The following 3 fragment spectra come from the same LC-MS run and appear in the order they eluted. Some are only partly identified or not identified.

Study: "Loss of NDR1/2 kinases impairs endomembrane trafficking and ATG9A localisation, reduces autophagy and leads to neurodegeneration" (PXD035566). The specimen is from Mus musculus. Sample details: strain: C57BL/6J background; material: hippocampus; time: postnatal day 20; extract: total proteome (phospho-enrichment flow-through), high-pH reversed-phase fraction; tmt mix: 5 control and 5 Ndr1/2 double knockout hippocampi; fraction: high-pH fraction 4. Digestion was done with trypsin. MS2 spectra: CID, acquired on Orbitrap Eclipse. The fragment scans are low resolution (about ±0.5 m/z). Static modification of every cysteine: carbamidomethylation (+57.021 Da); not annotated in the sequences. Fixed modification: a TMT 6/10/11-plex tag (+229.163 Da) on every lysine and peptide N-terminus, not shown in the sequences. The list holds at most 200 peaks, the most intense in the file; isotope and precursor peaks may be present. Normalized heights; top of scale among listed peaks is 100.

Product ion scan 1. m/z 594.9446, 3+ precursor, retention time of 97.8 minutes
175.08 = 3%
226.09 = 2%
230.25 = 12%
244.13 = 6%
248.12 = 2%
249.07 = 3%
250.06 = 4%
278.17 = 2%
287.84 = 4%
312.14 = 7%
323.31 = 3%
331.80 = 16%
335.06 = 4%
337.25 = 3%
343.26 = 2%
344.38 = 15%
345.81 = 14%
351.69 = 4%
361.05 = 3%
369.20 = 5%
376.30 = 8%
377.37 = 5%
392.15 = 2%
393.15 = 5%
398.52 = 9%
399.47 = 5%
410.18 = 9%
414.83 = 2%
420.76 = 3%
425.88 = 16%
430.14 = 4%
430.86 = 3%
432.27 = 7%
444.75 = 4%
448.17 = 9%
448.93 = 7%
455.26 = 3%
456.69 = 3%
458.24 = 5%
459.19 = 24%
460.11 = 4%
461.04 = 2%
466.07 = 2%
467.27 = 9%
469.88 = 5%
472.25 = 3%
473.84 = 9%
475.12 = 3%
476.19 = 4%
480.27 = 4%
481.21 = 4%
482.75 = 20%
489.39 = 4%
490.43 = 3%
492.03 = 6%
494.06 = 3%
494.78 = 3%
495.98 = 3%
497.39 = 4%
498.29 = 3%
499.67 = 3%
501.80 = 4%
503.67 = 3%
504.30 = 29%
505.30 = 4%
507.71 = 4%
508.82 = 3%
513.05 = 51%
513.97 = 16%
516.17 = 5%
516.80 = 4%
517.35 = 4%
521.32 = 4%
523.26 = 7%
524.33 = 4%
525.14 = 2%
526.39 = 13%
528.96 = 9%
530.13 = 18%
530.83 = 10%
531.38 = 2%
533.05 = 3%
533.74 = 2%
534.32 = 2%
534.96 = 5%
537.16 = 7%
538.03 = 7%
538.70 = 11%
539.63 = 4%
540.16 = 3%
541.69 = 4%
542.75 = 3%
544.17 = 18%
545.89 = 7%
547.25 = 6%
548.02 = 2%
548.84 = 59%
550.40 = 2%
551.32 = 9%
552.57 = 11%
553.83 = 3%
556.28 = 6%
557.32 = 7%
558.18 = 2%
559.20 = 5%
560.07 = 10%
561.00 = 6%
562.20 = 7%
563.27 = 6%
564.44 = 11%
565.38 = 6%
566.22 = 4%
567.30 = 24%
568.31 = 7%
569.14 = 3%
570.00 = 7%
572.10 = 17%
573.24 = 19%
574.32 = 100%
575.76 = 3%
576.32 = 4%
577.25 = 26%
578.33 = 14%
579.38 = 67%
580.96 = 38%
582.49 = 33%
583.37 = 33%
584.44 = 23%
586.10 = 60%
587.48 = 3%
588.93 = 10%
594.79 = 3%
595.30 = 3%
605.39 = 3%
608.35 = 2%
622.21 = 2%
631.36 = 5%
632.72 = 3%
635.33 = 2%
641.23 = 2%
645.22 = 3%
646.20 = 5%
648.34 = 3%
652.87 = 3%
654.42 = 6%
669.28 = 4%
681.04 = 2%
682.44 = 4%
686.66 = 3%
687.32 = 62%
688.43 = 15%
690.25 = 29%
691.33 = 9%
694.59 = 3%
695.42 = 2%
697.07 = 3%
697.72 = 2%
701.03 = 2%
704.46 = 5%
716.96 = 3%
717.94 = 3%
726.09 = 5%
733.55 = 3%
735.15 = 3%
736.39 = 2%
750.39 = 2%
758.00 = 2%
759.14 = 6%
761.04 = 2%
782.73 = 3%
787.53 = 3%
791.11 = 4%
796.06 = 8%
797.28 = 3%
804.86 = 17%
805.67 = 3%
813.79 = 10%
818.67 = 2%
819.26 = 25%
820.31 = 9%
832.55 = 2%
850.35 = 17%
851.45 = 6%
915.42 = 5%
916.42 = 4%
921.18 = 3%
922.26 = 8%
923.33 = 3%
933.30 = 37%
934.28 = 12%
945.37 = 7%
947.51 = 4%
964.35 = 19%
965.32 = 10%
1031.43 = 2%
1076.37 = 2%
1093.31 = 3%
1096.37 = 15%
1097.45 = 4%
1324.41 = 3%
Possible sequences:
1. NCWQ(+0.98)NYLDFHR - highly likely, 95%
Error: -1.5 ppm | Species: Mus musculus | Neutral mass: 1781.812 Da
Explained peaks: 175.08 = y1, 312.14 = y2, 459.19 = y3, 230.25 = y3++, 574.32 = y4, 687.32 = y5, 344.38 = y5++, 850.35 = y6, 425.88 = y6++, 964.35 = y7, 482.75 = y7++, 504.30 = b2, 690.25 = b3, 819.26 = b4, 933.30 = b5, 467.27 = b5++, 1096.37 = b6, 548.84 = b6++, 804.86 = b10++, 473.84 = y7-H2O++, 476.19 = a2, 588.93 = parent-H2O+++, 460.11 = y3 M+1, 505.30 = b2 M+1, 688.43 = y5 M+1, 691.33 = b3 M+1, 820.31 = b4 M+1, 851.45 = y6 M+1, 934.28 = b5 M+1, 965.32 = y7 M+1, 1097.45 = b6 M+1

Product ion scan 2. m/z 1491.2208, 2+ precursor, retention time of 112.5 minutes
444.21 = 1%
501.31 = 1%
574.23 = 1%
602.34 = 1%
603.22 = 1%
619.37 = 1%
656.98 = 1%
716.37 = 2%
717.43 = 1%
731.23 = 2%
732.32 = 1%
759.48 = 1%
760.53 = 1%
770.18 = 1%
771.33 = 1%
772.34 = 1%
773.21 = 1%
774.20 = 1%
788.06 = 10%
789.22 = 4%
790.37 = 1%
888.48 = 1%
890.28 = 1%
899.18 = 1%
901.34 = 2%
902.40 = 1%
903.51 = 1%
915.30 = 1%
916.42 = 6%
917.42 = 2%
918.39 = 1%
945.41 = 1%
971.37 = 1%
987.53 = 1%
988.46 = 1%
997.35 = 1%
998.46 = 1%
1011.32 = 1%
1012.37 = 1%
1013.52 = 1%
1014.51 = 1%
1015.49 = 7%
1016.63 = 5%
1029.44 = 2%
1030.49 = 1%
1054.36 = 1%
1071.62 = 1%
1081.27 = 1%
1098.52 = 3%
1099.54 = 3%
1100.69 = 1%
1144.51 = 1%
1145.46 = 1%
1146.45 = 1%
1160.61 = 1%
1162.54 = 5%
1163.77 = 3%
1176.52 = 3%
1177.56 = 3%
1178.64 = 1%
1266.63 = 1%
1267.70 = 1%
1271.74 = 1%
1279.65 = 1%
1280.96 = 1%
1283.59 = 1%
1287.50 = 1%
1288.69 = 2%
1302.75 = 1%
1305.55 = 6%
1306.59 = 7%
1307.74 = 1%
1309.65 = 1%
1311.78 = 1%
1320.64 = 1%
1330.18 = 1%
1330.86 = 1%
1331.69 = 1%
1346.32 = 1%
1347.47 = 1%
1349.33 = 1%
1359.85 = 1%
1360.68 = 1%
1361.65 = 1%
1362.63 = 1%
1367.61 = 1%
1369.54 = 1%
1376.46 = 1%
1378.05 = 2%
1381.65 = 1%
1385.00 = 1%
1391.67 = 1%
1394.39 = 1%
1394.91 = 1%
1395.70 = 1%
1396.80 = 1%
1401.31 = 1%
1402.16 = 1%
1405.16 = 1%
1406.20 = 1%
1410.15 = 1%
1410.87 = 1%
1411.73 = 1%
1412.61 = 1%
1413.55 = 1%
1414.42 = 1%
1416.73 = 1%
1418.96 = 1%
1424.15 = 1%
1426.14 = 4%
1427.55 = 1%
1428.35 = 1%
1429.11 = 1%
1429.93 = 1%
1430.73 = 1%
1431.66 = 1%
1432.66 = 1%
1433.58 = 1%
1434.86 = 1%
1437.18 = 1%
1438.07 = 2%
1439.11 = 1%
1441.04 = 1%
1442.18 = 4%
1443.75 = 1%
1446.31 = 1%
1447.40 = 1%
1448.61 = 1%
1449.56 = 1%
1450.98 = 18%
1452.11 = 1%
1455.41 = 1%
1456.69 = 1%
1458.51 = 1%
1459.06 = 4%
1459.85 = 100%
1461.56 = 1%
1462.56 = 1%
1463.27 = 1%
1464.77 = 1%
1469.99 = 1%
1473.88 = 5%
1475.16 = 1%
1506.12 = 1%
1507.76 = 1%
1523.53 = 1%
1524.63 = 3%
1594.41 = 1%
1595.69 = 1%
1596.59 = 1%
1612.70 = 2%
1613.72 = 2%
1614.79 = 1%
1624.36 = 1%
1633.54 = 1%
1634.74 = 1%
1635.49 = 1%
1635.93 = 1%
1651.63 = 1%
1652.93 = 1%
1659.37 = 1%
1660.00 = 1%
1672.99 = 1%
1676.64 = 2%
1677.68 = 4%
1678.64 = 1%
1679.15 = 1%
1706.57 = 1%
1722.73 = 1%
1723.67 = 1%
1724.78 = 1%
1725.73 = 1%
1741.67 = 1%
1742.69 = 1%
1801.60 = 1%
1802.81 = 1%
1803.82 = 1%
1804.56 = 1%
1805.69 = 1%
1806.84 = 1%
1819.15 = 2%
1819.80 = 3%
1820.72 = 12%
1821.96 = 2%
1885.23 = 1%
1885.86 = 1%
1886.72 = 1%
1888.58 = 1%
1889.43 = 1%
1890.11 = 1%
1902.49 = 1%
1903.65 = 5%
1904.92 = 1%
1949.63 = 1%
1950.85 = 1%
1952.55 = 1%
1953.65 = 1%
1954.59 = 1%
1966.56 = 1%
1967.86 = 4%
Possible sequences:
1. ITGTNAEVM(+15.99)PAQW(+31.99)EFQIGPCEGIR - about even, 40%
Neutral mass: 2980.427 Da
Explained peaks: 901.34 = y8, 1176.52 = y10, 1305.55 = y11, 1819.80 = y15, 716.37 = b5, 916.42 = b7, 1015.49 = b8, 1162.54 = b9, 1676.64 = b13, 717.43 = b5 M+1, 902.40 = y8 M+1, 917.42 = b7 M+1, 1016.63 = b8 M+1, 1177.56 = y10 M+1

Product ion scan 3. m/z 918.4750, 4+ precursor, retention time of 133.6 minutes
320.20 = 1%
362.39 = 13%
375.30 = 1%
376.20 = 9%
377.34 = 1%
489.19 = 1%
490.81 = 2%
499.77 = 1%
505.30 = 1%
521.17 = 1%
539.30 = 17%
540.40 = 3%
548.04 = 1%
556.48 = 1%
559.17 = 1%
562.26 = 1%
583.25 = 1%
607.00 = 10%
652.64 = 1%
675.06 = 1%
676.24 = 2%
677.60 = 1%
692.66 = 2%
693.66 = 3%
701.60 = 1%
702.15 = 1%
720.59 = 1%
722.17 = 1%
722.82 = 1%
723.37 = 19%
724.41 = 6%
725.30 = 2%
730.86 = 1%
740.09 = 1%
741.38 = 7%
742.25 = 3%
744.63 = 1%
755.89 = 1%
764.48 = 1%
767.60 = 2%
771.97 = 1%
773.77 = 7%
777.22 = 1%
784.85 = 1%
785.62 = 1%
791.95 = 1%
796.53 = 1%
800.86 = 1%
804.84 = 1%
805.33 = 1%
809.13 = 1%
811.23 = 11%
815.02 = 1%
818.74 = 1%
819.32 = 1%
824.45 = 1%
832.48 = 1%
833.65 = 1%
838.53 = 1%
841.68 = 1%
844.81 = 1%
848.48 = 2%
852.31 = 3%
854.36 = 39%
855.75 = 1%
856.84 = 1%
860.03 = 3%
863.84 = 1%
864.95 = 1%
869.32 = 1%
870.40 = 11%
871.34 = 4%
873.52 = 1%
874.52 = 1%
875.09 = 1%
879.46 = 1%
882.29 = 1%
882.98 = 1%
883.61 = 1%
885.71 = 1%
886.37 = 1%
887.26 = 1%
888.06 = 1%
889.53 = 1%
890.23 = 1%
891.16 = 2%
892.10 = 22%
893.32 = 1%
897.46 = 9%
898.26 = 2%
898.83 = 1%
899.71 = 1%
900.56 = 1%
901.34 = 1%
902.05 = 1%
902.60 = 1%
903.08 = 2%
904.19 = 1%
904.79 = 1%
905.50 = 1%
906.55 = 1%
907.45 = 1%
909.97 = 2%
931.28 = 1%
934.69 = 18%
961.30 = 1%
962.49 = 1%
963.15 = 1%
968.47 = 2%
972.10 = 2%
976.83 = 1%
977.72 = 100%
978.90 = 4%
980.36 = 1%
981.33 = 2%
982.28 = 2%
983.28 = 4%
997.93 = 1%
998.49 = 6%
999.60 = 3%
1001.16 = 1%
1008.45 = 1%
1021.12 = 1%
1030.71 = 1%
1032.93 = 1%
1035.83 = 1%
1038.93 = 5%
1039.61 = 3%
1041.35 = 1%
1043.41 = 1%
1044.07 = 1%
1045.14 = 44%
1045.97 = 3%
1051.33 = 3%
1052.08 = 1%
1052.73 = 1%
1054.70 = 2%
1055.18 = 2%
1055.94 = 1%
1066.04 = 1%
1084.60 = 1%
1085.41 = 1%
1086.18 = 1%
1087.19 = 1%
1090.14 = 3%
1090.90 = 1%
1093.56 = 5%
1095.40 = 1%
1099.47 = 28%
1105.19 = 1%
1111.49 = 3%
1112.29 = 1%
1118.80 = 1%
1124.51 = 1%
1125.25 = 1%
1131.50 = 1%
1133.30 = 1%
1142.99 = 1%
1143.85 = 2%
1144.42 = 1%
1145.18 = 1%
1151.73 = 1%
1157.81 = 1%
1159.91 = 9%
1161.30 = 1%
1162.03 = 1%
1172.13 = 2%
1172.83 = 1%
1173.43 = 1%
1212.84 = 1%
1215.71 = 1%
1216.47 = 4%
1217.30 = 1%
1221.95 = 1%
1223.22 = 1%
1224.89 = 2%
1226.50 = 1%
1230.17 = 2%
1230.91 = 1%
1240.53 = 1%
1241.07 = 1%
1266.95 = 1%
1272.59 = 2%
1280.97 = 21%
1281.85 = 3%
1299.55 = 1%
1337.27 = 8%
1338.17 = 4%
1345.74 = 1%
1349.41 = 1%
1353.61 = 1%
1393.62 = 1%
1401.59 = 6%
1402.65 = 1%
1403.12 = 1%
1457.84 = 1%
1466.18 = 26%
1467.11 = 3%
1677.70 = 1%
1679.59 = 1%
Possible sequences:
1. LRPEMLQDLRENTEFSELELQEW(+15.99)YK - more likely than not, 75%
Neutral mass: 3669.871 Da
Explained peaks: 376.20 = y1, 539.30 = y2, 741.38 = y3, 870.40 = y4, 998.49 = y5, 1111.49 = y6, 1230.17 = y17++, 607.00 = b8++, 1159.91 = b17++, 811.23 = b18+++, 1280.97 = b19++, 854.36 = b19+++, 1337.27 = b20++, 892.10 = b20+++, 934.69 = b21+++, 1466.18 = b22++, 1045.14 = b23+++, 1099.47 = b24+++, 723.37 = y3-H2O, 1093.56 = y6-H2O, 977.72 = b22+++ or b14++, 377.34 = y1 M+1, 540.40 = y2 M+1, 742.25 = y3 M+1, 871.34 = y4 M+1, 999.60 = y5 M+1, 1112.29 = y6 M+1